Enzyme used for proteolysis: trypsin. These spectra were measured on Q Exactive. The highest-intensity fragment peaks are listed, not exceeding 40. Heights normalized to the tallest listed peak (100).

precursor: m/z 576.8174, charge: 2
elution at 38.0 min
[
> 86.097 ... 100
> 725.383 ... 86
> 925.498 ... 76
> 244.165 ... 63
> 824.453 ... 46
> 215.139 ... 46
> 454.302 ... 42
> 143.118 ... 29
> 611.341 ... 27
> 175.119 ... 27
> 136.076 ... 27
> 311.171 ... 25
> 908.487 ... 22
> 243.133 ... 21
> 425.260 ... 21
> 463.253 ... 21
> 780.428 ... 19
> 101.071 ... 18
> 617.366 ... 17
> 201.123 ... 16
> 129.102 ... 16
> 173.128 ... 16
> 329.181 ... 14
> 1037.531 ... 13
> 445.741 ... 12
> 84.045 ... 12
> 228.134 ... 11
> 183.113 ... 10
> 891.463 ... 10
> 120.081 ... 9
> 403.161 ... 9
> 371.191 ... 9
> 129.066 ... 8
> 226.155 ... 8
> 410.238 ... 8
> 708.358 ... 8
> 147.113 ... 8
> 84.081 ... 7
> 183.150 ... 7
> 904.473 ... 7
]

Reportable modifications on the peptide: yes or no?
No modifications to list.

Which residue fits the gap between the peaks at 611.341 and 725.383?
Gap 114.042: asparagine (N), residue mass 114.043.

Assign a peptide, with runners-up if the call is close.
AGVTVNWLHR
Posterior probability: 99%
Could also be: none in contention

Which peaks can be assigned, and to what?
86.10 immonium L/I
101.07 a2
129.07 b2
173.13 internal VT-CO
175.12 y1
183.11 internal VT-H2O
201.12 internal VT
228.13 b3
311.17 b4-H2O
329.18 b4
410.24 b5-H2O
425.26 y3
463.25 y7++
611.34 y4
708.36 y5-NH3
725.38 y5
824.45 y6
925.50 y7
Further peaks fit a co-eluting peptide: IEQYYPLPK [z=2] - y1 147.11, b2 243.13, y2 244.17, b3 371.19, y4 454.30, y5 617.37, y6 780.43, y7 908.49, y8 1037.53